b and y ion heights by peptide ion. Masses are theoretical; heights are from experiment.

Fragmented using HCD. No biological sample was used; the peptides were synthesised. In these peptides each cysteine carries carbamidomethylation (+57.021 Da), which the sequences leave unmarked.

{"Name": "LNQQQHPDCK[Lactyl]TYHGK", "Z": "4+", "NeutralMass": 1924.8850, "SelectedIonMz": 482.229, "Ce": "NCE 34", "masses": [147.113, 204.134, 228.134, 303.156, 341.193, 504.257, 605.304, 805.420], "heights": [10, 68, 24, 8, 62, 100, 71, 19], "assignment": ["y1+", "y2+", "b2+", "y5++", "y3+", "y4+", "y5+", "y6+"]}

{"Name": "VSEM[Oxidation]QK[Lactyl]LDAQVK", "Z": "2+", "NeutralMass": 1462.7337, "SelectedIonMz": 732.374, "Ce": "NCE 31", "masses": [147.113, 187.108, 246.181, 316.150, 374.240, 445.277, 452.726, 463.186, 510.239, 560.304, 574.803, 591.244, 639.324, 659.321, 673.388, 791.360, 873.504, 1001.563, 1019.471, 1148.598, 1218.567, 1277.641, 1364.673], "heights": [80, 28, 47, 22, 15, 55, 3, 13, 15, 80, 18, 1, 24, 6, 100, 3, 51, 32, 7, 12, 4, 7, 8], "assignment": ["y1+", "b2+", "y2+", "b3+", "y3+", "y4+", "b7++", "b4+", "b8++", "y5+", "y9++", "b5+", "y10++", "b11++", "y6+", "b6+", "y7+", "y8+", "b8+", "y9+", "b10+", "y10+", "y11+"]}

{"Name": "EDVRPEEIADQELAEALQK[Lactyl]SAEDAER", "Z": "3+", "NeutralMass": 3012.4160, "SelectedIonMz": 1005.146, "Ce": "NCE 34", "masses": [175.119, 304.162, 344.145, 375.199, 484.738, 490.226, 500.246, 619.268, 641.799, 690.305, 706.320, 762.862, 777.337, 798.381, 855.384, 862.902, 968.468, 977.453, 1039.505, 1105.512, 1154.532, 1218.596, 1282.591, 1289.633, 1411.634, 1418.676, 1489.713, 1524.718], "heights": [71, 7, 6, 40, 7, 29, 14, 26, 12, 39, 40, 14, 100, 11, 18, 12, 31, 91, 31, 70, 39, 42, 13, 44, 33, 21, 16, 14], "assignment": ["y1+", "y2+", "b3+", "y3+", "b8++", "y4+", "b4+", "y5+", "b11++", "y6+", "b12++", "b13++", "y7+", "b14++", "b7+", "b15++", "b8+", "y8+", "b9+", "y9+", "b10+", "y10+", "b11+", "y11+", "b12+", "y12+", "y13+", "b13+"]}

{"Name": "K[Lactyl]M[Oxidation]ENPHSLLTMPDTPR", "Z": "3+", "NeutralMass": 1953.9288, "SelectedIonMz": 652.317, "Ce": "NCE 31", "masses": [175.119, 239.104, 272.172, 293.153, 348.159, 358.673, 373.219, 456.698, 488.246, 513.240, 569.782, 585.299, 591.244, 620.306, 634.327, 682.853, 688.297, 716.340, 804.396, 817.387, 825.356, 930.471, 1025.472, 1043.555, 1130.587, 1138.556, 1239.604, 1478.742], "heights": [74, 12, 21, 24, 4, 2, 52, 20, 24, 40, 18, 100, 5, 5, 1, 12, 26, 46, 6, 72, 3, 18, 3, 8, 18, 6, 6, 6], "assignment": ["y1+", "b3++", "y2+", "y5++", "b2+", "y6++", "y3+", "b7++", "y4+", "b8++", "b9++", "y5+", "b4+", "b10++", "y11++", "y12++", "b5+", "y6+", "y14++", "y7+", "b6+", "y8+", "b8+", "y9+", "y10+", "b9+", "b10+", "y13+"]}

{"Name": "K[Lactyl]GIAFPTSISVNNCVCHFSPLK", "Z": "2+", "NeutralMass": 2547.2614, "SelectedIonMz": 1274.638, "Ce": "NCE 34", "masses": [147.113, 258.145, 260.197, 357.250, 371.229, 442.266, 444.282, 589.334, 728.409], "heights": [8, 47, 5, 20, 100, 31, 22, 13, 11], "assignment": ["y1+", "b2+", "y2+", "y3+", "b3+", "b4+", "y4+", "b5+", "y6+"]}

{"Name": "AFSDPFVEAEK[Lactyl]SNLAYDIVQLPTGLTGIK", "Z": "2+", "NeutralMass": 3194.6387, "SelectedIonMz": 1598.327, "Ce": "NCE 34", "masses": [147.113, 317.218, 418.266, 421.172, 588.372, 665.293, 764.361, 786.472, 893.404, 899.556, 964.441, 1027.615, 1126.683, 1239.767, 1354.794, 1588.895], "heights": [7, 6, 24, 7, 5, 8, 9, 100, 6, 17, 10, 12, 10, 6, 6, 5], "assignment": ["y1+", "y3+", "y4+", "b4+", "y6+", "b6+", "b7+", "y8+", "b8+", "y9+", "b9+", "y10+", "y11+", "y12+", "y13+", "y15+"]}

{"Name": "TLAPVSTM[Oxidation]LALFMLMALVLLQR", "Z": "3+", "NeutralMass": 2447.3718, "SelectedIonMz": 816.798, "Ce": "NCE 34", "masses": [175.119, 215.139, 286.176, 482.297, 817.412, 930.496, 1001.534, 1114.618], "heights": [16, 100, 33, 3, 4, 30, 10, 13], "assignment": ["y1+", "b2+", "b3+", "b5+", "b8+", "b9+", "b10+", "b11+"]}

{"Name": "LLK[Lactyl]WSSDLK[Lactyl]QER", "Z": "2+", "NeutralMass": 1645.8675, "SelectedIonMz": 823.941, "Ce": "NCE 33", "masses": [175.119, 227.175, 304.162, 427.292, 432.220, 632.336, 745.420, 860.447, 947.479, 1034.511, 1220.591, 1420.707], "heights": [90, 16, 20, 43, 10, 11, 20, 12, 27, 100, 96, 20], "assignment": ["y1+", "b2+", "y2+", "b3+", "y3+", "y4+", "y5+", "y6+", "y7+", "y8+", "y9+", "y10+"]}

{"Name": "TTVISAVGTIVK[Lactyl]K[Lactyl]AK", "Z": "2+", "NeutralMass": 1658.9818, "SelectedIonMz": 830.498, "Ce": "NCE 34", "masses": [147.113, 203.103, 218.150, 302.171, 415.255, 418.266, 618.382, 672.393, 717.451, 830.462, 931.582, 988.604, 1087.672, 1158.709, 1245.741, 1358.825], "heights": [12, 9, 9, 15, 5, 18, 26, 4, 22, 100, 15, 57, 32, 21, 48, 17], "assignment": ["y1+", "b2+", "y2+", "b3+", "b4+", "y3+", "y4+", "b7+", "y5+", "b9+", "y7+", "y8+", "y9+", "y10+", "y11+", "y12+"]}